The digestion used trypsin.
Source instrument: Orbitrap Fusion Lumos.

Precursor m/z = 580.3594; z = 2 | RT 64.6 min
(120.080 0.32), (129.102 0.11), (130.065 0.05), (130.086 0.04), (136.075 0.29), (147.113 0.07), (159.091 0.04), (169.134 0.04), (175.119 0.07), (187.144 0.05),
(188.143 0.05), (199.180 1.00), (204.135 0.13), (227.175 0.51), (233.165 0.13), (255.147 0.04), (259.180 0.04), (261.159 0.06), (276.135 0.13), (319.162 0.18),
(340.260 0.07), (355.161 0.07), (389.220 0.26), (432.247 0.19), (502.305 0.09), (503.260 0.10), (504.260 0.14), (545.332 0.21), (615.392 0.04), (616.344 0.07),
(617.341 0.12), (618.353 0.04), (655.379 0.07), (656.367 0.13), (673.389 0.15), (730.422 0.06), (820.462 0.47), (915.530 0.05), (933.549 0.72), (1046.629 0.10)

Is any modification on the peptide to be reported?
None.

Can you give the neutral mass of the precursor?
Mass (neutral) 1158.704 Da, computed as (m/z − 1.00728) × 2.

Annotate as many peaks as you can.
147.11 (y1 +K) | 204.14 (y2 +G) | 432.25 (y4 +VE) | 545.33 (y5 +L) | 673.39 (y6 +Q) | 820.46 (y7 +F) | 933.55 (y8 +L) | 1046.63 (y9 +L) | 227.18 (b2 +LL) | 340.26 (b3 +L) | 615.39 (b5 +FQ) | 129.10 (y1-H2O) | 130.09 (y1-NH3) | 655.38 (y6-H2O) | 656.37 (y6-NH3) | 915.53 (y8-H2O) | 199.18 (a2) | 233.17 (internal LF-CO) | 261.16 (internal LF) | 276.14 (internal FQ) | 389.22 (internal LFQ) | 502.31 (internal LLFQ) | 120.08 (imm(F))

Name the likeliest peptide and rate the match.
LLLFQLVEGK (0.99)

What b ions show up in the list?
b2, b3 and b5.

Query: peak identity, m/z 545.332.
m/z 545.332, ion y5, the last 5 residues (LVEGK), charge 1+.